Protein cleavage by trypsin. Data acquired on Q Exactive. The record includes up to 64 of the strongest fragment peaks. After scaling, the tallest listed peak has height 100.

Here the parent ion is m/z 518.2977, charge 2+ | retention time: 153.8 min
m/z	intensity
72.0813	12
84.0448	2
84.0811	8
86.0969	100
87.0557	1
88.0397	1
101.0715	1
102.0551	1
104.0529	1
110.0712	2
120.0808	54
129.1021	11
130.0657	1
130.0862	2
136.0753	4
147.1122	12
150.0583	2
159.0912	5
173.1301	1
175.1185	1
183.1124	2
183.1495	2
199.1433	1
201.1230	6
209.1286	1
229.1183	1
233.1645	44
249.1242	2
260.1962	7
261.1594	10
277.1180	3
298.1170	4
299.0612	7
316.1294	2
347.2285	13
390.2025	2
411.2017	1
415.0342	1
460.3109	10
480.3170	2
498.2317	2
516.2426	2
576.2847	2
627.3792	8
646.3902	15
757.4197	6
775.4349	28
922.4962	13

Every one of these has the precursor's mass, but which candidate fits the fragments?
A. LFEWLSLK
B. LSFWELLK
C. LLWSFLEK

Answer: A, LFEWLSLK.

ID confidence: very high
Matched peaks: {"84.04": "immonium E-H2O", "84.08": "immonium K-NH3", "86.10": "immonium L/I", "102.06": "immonium E", "120.08": "immonium F", "129.10": "y1-H2O", "130.09": "y1-NH3", "147.11": "y1", "159.09": "immonium W", "173.13": "internal LS-CO", "183.11": "internal LS-H2O", "201.12": "internal LS", "233.16": "a2", "249.12": "internal FE-CO", "260.20": "y2", "261.16": "b2", "277.12": "internal FE", "298.12": "internal EW-H2O", "316.13": "internal EW", "347.23": "y3", "390.20": "b3", "460.31": "y4", "516.24": "internal EWLS", "576.28": "b4", "646.39": "y5", "757.42": "y6-H2O", "775.43": "y6", "922.50": "y7"}